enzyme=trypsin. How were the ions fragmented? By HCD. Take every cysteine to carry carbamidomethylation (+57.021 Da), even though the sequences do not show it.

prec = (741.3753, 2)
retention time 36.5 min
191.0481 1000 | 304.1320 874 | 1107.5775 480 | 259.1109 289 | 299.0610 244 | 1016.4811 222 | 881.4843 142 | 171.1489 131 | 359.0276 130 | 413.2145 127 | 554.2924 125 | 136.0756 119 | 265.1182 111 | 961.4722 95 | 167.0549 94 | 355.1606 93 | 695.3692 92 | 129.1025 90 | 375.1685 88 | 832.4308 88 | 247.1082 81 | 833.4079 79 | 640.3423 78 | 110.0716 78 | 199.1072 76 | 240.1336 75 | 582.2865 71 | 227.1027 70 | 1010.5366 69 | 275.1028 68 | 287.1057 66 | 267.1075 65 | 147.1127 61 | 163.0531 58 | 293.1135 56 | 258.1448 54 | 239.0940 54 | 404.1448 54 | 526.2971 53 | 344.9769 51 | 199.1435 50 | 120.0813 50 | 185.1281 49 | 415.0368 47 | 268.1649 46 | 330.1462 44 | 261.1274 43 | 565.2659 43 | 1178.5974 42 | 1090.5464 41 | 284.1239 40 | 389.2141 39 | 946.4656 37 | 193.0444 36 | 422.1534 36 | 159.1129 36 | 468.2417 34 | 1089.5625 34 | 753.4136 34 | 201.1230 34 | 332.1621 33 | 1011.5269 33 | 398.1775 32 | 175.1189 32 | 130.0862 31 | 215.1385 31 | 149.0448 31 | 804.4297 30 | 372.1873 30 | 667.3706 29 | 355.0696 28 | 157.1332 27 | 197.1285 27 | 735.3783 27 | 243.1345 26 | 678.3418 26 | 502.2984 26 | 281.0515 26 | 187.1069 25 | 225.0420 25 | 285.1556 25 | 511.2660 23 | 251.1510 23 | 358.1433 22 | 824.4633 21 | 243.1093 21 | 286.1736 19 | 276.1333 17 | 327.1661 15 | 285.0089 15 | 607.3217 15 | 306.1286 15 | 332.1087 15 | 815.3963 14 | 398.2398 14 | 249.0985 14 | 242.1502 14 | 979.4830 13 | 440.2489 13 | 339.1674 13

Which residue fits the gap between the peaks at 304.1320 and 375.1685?
The interval measures 71.0365 and matches alanine (A), residue mass 71.0371.

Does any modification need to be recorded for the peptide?
Yes, carbamylation on the N-terminus and oxidation on M1.

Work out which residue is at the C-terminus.
Lysine, written K.

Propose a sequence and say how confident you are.
#1 (carb)-M(ox)LAPEGALNIHEK [0.99]

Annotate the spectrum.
{"imm. H": 110.0716, "y1-H2O": 129.1025, "y1-NH3": 130.0862, "y1": 147.1127, "int. LA-CO": 157.1332, "a1": 163.0531, "int. LA": 185.1281, "b1": 191.0481, "int. PE-CO": 199.1072, "int. PE": 227.1027, "b2-CH4SO": 240.1336, "int. GAL": 242.1502, "int. HE-H2O": 249.0985, "int. IH": 251.1510, "y2-H2O": 258.1448, "int. HE": 267.1075, "a2": 276.1333, "int. PEG": 284.1239, "b2": 304.1320, "int. APEG": 355.1606, "b3": 375.1685, "y3": 413.2145, "int. PEGAL": 468.2417, "y4": 526.2971, "y10(2+)": 554.2924, "int. PEGALN": 582.2865, "y5": 640.3423, "y7": 824.4633, "y8": 881.4843, "y9": 1010.5366, "y10-H2O": 1089.5625, "y10-NH3": 1090.5464, "y10": 1107.5775}

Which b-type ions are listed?
b1, b2 and b3.

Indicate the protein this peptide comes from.
Phosphatidylinositol transfer protein alpha isoform (PITPNA, Q00169), residues 74 to 86.

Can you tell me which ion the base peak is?
The peak at m/z 191.0481 is b1: the first residue (M), charge 1+.

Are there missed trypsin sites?
Zero.